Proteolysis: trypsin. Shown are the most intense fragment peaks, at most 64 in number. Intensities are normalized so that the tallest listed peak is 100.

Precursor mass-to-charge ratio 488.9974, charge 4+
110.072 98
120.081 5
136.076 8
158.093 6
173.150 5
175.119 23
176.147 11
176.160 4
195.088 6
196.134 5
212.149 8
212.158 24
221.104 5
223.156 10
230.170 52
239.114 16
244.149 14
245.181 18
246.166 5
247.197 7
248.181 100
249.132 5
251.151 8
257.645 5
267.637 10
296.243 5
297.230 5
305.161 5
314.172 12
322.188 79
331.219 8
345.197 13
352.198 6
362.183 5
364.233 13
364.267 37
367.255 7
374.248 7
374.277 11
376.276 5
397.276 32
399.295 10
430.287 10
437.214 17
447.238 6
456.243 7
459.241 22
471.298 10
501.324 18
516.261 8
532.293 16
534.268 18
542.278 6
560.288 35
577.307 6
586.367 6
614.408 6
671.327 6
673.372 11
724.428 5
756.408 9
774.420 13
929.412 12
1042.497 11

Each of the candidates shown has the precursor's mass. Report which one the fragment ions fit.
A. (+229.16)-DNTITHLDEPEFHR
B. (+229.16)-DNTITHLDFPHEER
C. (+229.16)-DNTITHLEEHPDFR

It is C, (+229.16)-DNTITHLEEHPDFR.

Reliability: 0.99
Peak annotations:
m/z 110.072: imm H
m/z 120.081: imm F
m/z 158.093: y1-NH3
m/z 175.119: y1
m/z 221.104: internal TH-H2O
m/z 223.156: internal HL-CO
m/z 230.170: intact tag
m/z 239.114: internal TH
m/z 251.151: internal HL
m/z 267.637: y4²⁺
m/z 305.161: y2-NH3
m/z 322.188: y2
m/z 345.197: b1
m/z 352.198: internal ITH
m/z 437.214: y3
m/z 447.238: b6-H2O²⁺
m/z 456.243: b6²⁺
m/z 459.241: b2
m/z 516.261: y4-H2O
m/z 532.293: a3
m/z 534.268: y4
m/z 542.278: b3-H2O
m/z 560.288: b3
m/z 577.307: b8²⁺
m/z 671.327: y5
m/z 673.372: b4
m/z 756.408: b5-H2O
m/z 774.420: b5
m/z 929.412: y7
m/z 1042.497: y8